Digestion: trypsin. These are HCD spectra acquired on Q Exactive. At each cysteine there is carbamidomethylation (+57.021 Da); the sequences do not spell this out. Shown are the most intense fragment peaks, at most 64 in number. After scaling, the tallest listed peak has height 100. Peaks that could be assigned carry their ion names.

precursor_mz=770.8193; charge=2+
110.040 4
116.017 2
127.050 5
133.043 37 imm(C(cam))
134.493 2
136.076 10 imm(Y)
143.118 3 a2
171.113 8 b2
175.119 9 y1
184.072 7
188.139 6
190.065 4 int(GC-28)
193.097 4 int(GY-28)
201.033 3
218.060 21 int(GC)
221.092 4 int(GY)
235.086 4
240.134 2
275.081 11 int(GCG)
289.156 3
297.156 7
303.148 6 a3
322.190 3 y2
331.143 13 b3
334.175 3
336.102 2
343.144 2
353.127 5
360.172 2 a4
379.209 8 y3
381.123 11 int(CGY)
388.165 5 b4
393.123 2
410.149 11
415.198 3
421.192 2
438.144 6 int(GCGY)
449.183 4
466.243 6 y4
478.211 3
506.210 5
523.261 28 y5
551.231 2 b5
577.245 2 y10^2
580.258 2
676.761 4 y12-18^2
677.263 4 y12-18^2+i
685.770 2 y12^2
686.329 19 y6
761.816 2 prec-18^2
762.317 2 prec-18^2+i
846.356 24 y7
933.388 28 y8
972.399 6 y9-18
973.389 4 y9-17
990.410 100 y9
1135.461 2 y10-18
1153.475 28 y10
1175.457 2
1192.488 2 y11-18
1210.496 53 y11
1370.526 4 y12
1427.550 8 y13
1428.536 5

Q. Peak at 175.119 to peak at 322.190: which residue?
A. Gap of 147.071 observed, consistent with residue mass 147.068 for phenylalanine (F).

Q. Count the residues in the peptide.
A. It has 14 residues.

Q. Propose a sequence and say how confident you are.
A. {"LGCGYGSCYGSGFR": "99%"}

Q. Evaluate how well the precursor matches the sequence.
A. Calculated m/z: 770.8190; error: +0.4 ppm.

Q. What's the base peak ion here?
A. At m/z 990.410 the ion is y9, which denotes the last 9 residues (GSCYGSGFR), charge 1+.

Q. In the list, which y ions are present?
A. y1, y2, y3, y4, y5, y6, y7, y8, y9, y10, y11, y12 and y13.

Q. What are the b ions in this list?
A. b2, b3, b4 and b5.